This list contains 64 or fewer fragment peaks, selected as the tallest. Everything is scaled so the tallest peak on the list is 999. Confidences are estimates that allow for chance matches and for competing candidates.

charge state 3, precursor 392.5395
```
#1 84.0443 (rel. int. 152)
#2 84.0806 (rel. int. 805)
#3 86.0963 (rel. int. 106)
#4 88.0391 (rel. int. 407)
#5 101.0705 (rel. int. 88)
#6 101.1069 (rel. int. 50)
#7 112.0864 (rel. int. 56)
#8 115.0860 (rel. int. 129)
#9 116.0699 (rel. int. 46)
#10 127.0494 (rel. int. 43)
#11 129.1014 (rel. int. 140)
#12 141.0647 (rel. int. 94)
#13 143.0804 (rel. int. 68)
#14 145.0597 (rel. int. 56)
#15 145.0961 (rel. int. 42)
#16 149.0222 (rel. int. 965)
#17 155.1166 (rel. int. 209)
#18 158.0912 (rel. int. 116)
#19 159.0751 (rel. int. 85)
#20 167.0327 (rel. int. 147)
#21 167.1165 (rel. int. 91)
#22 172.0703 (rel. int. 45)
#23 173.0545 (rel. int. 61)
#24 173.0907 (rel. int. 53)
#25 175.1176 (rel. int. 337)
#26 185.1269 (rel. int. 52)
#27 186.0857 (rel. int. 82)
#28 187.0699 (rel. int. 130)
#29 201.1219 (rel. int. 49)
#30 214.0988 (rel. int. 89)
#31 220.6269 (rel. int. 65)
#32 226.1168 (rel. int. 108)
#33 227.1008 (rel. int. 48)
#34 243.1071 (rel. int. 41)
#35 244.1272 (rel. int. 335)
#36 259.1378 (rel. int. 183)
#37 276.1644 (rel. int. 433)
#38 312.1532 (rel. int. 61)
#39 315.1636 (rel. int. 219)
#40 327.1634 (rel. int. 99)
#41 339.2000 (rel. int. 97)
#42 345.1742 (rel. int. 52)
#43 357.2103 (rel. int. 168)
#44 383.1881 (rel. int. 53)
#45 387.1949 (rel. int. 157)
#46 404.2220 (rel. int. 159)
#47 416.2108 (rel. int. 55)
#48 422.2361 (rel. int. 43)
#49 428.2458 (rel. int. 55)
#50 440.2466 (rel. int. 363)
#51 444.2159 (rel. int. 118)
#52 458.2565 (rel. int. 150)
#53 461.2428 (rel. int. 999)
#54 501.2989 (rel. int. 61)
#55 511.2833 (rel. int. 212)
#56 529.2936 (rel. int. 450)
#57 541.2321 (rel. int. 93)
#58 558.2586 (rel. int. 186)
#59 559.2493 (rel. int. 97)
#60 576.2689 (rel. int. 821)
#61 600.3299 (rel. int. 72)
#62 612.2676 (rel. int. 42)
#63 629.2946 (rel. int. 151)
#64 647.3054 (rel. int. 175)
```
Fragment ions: 175.12 -> y1 +R | 276.16 -> y2 +T | 404.22 -> y3 +Q | 461.24 -> y4 +G | 576.27 -> y5 +D | 647.31 -> y6 +A | 244.13 -> b2 +KD | 357.21 -> b3 +L | 458.26 -> b4 +T | 529.29 -> b5 +A | 600.33 -> b6 +A | 158.09 -> y1-17 | 259.14 -> y2-17 | 387.19 -> y3-17 | 444.22 -> y4-17 | 558.26 -> y5-18 | 629.29 -> y6-18 | 226.12 -> b2-18 | 227.10 -> b2-17 | 339.20 -> b3-18 | 440.25 -> b4-18 | 220.63 -> b4-18(2+) | 511.28 -> b5-18 | 101.11 -> a1 | 501.30 -> a5 | 115.09 -> internal AA-28 | 143.08 -> internal AA | 145.06 -> internal DG-28 | 145.10 -> internal TA-28 | 159.08 -> internal AD-28 | 173.05 -> internal DG | 173.09 -> internal TA | 186.09 -> internal GQ | 187.07 -> internal AD | 84.04 -> imm. Q-17 | 84.08 -> imm. K-17 | 86.10 -> imm. L/I | 88.04 -> imm. D | 101.07 -> imm. Q | 112.09 -> imm. R-17
Peptide matches:
1) KDLTAADGQTR (almost certain, 99%)
Calculated monoisotopic mass: 1174.5942 Da; Precursor mass error: +2.1 ppm; Intensity explained: 74%; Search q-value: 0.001; Observed mass: 1174.597 Da

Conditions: Enzyme: trypsin. Fragmentation = HCD.